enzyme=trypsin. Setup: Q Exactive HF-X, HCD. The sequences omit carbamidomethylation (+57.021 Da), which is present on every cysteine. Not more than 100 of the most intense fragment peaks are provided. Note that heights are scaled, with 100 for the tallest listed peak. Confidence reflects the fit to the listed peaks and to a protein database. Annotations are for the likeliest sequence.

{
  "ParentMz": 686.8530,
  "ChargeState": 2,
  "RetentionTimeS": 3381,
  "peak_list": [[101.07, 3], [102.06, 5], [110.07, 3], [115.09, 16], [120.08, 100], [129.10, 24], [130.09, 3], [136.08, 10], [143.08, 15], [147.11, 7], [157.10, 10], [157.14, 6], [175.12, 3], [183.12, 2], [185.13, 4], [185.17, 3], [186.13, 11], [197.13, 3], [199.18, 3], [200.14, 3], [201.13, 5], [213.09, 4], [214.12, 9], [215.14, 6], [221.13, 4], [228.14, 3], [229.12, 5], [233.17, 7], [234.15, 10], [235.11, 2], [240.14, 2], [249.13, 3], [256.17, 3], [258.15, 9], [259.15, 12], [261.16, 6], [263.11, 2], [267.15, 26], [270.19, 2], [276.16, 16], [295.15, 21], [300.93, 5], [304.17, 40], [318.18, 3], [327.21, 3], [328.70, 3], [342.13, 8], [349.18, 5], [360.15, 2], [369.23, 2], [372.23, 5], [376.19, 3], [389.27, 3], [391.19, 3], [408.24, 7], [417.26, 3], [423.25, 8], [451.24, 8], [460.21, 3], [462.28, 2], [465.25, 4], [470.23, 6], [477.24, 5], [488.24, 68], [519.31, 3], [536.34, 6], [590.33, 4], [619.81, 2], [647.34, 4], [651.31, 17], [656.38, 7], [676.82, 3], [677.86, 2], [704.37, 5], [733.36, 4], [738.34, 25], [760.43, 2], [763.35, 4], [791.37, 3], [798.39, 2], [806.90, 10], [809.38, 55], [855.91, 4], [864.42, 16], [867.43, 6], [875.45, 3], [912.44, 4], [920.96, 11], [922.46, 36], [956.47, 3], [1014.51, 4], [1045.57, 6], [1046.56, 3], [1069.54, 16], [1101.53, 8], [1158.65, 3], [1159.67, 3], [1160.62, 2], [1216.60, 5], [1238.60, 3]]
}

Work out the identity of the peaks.
147.11 is y1+ +K, 276.16 is y2+ +E, 391.19 is y3+ +D, 488.24 is y4+ +P, 651.31 is y5+ +Y, 738.34 is y6+ +S, 809.38 is y7+ +A, 922.46 is y8+ +L, 1069.54 is y9+ +F, 1216.60 is y10+ +F, 157.10 is b2+ +GV, 304.17 is b3+ +F, 451.24 is b4+ +F, 130.09 is y1-NH3+, 258.15 is y2-H2O+, 470.23 is y4-H2O+, 791.37 is y7-H2O+, 129.10 is a2+, 423.25 is a4+, 157.14 is int LA-CO, 185.13 is int LA, 213.09 is int PD, 233.17 is int FL-CO, 261.16 is int FL, 267.15 is int FF-CO, 295.15 is int FF, 342.13 is int PDE, 408.24 is int FFL, 102.06 is imm(E), 120.08 is imm(F), 136.08 is imm(Y)

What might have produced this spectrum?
{"GVFFLASYPDEK": "99%"}